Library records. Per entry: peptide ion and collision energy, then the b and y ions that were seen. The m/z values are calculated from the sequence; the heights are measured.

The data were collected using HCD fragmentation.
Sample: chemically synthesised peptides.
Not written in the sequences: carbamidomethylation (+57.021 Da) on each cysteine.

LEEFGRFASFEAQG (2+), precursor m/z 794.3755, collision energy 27
204.098[93] [y2]
243.134[100] [b2]
275.135[38] [y3]
372.177[43] [b3]
592.790[28] [b10^2]
657.312[38] [b11^2]
692.830[36] [b12^2]
732.367[29] [b6]
950.473[51] [b8]
1037.505[51] [b9]
1184.573[76] [b10]
1216.575[19] [y11]
1313.616[98] [b11]
1384.653[72] [b12]

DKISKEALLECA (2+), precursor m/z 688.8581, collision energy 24
244.129[28] [b2]
250.086[100] [y2]
357.213[21] [b3]
379.128[34] [y3]
443.256[1] [b8^2]
444.245[7] [b4]
492.212[20] [y4]
499.798[3] [b9^2]
564.319[12] [b10^2]
572.340[5] [b5]
605.296[9] [y5]
631.345[15] [y11^2]
644.334[50] [b11^2]
676.333[5] [y6]
701.383[7] [b6]
772.420[14] [b7]
805.376[3] [y7]
885.504[31] [b8]
933.471[5] [y8]
998.588[46] [b9]
1020.503[26] [y9]
1127.631[53] [b10]
1133.587[21] [y10]

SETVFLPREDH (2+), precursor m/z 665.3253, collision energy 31
156.077[18] [y1]
217.082[54] [b2]
271.104[5] [y2]
318.130[60] [b3]
327.154[2] [y5^2]
383.696[4] [y6^2]
417.198[15] [b4]
457.230[15] [y7^2]
506.764[12] [y8^2]
556.247[4] [y4]
557.288[23] [y9^2]
564.266[6] [b5]
621.809[2] [y10^2]
653.300[96] [y5]
677.350[1] [b6]
766.384[44] [y6]
913.453[100] [y7]
1012.521[20] [y8]
1059.547[2] [b9]
1113.569[17] [y9]
1174.574[9] [b10]

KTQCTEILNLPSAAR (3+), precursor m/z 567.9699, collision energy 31
175.119[4] [y1]
251.143[18] [y5^2]
307.685[1] [y6^2]
317.193[2] [y3]
358.208[1] [b3]
374.668[2] [b6^2]
404.225[11] [y4]
431.210[2] [b7^2]
487.752[1] [b8^2]
501.278[100] [y5]
544.774[1] [b9^2]
601.316[5] [b10^2]
614.362[8] [y6]
619.287[2] [b5]
693.358[2] [b12^2]
728.405[21] [y7]
748.329[17] [b6]
841.489[4] [y8]
861.413[21] [b7]
974.498[7] [b8]
1088.541[10] [b9]
1201.625[2] [b10]

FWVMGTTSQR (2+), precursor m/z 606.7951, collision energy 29
175.119[4] [y1]
334.155[79] [b2]
390.210[2] [y3]
433.223[19] [b3]
491.257[5] [y4]
592.305[7] [y5]
649.326[49] [y6]
780.367[85] [y7]
879.435[100] [y8]
1065.515[4] [y9]

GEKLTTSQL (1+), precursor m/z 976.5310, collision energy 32
260.160[12] [y2]
315.166[20] [b3]
347.193[9] [y3]
428.250[100] [b4]
529.298[64] [b5]
549.288[14] [y5]
630.346[38] [b6]
717.378[27] [b7]
790.467[20] [y7]
845.436[38] [b8]

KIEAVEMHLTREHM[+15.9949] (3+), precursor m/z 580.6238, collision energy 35
166.053[82] [y1]
242.186[25] [b2]
303.112[29] [y2]
371.229[11] [b3]
432.155[7] [y3]
442.266[4] [b4]
469.742[14] [b8^2]
470.227[43] [y7^2]
526.284[4] [b9^2]
535.747[32] [y8^2]
541.334[7] [b5]
588.256[14] [y4]
600.268[29] [y9^2]
649.803[21] [y10^2]
654.858[7] [b11^2]
670.377[18] [b6]
685.321[39] [y11^2]
689.304[82] [y5]
719.380[7] [b12^2]
749.842[100] [y12^2]
787.909[7] [b13^2]
801.417[29] [b7]
802.388[86] [y6]
806.385[50] [y13^2]
939.447[50] [y7]
1070.487[18] [y8]
1199.530[7] [y9]